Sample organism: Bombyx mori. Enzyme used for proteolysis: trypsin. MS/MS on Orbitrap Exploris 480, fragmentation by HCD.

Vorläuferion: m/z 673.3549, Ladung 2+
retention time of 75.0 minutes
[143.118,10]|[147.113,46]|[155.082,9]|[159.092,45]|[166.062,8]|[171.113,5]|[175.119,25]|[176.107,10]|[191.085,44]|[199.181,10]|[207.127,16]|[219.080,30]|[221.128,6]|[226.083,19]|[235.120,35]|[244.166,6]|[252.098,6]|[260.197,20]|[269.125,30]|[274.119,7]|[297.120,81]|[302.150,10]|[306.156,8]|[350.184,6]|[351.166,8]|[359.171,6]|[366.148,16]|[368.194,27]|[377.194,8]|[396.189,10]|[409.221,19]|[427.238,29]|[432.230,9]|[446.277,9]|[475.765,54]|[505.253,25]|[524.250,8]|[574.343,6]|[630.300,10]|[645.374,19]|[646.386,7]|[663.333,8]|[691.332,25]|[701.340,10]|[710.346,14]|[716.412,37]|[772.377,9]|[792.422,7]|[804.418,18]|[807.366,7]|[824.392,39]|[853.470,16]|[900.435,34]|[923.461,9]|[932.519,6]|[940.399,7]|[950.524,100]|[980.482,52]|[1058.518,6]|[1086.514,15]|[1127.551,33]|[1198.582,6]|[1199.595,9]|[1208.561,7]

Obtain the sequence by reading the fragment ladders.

For precursor m/z 673.3549 and charge 2+: neutral mass 1344.695 Da.

y ions: C-terminus first, starting mass water plus a proton (19.018):
y1 147.113: +128.095 = K
y2 260.197: +113.084 = L/I
y3 446.277: +186.080 = W
y5 645.374: +199.097 = a gap consistent with A + Q
y6 716.412: +71.038 = A
y7 853.470: +137.058 = H
y8 950.524: +97.054 = P
From the final y ion to the full peptide (MH+): 395.18 = a stretch of undetermined residues

With a proton (1.007) as the starting point, the b ladder from the N-terminus reads:
b? 226.083: +225.076 = a stretch of undetermined residues
b? 297.120: +71.037 = A
b? 396.189: +99.069 = V
b? 630.300: +234.111 = a gap consistent with A + Y, or F + S, or H + P
b? 701.340: +71.040 = A
b? 772.377: +71.037 = A
b? 900.435: +128.058 = Q
b? 1086.514: +186.079 = W
b? 1199.595: +113.081 = L/I
From: last b ion; to: whole peptide (MH+ - H2O); difference: 128.10 = K

That gives {225.076}AVPHAAQWLK; these steps do not settle the rest. Any L could be I.

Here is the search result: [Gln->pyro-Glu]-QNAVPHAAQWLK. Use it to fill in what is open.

225.076 = [Gln->pyro-Glu]-QN (calculated 225.075)
The peptide's calculated mass is 1344.694 Da.

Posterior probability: 0.99
Explained peaks: 143.118 internal-AV-CO, 147.113 y1+, 159.092 W immonium, 171.113 internal-AV, 207.127 internal-PH-CO, 226.083 b2+, 235.120 internal-PH, 260.197 y2+, 269.125 a3+, 297.120 b3+, 306.156 internal-PHA, 368.194 a4+, 377.194 internal-PHAA, 396.189 b4+, 427.238 y7++, 446.277 y3+, 475.765 y8++, 505.253 internal-PHAAQ, 630.300 b6+, 645.374 y5+, 691.332 internal-PHAAQW, 701.340 b7+, 716.412 y6+, 772.377 b8+, 853.470 y7+, 900.435 b9+, 950.524 y8+, 1058.518 a10+, 1086.514 b10+, 1199.595 b11+